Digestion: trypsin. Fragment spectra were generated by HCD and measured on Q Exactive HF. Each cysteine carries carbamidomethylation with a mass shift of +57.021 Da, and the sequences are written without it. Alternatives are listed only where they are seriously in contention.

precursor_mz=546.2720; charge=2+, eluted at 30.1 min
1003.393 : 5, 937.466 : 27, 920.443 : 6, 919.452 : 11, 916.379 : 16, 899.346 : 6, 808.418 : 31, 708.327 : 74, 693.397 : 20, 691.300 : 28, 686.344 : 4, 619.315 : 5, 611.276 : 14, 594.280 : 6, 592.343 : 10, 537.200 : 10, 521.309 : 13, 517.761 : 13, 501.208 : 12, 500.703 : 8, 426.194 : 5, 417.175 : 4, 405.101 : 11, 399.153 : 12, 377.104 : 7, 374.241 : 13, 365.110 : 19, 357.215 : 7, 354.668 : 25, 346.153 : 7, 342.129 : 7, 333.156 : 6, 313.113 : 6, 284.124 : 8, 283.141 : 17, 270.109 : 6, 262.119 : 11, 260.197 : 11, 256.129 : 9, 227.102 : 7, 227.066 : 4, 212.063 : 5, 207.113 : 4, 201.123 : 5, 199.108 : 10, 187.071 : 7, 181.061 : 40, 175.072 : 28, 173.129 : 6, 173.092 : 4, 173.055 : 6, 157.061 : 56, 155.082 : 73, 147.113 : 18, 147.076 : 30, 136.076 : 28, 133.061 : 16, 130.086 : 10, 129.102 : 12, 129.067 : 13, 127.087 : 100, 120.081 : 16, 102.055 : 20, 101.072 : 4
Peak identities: 147.113 (y1 +K) | 260.197 (y2 +L) | 374.241 (y3 +N) | 521.309 (y4 +F) | 592.343 (y5 +A) | 693.397 (y6 +T) | 808.418 (y7 +D) | 937.466 (y8 +E) | 517.761 (y9++ +P) | 155.082 (b2 +GP) | 284.124 (b3 +E) | 399.153 (b4 +D) | 129.102 (y1-H2O) | 130.086 (y1-NH3) | 357.215 (y3-NH3) | 919.452 (y8-H2O) | 920.443 (y8-NH3) | 127.087 (a2) | 256.129 (a3) | 333.156 (int. AFN) | 342.129 (int. PED) | 102.055 (imm E) | 120.081 (imm F)
Proposed sequence: GPEDTAFNLK - 99%
Theoretical neutral mass: 1090.5295 Da | Error: -0.0 ppm | Cleavages seen: 9 of 9 | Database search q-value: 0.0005 | Measured neutral mass: 1090.529 Da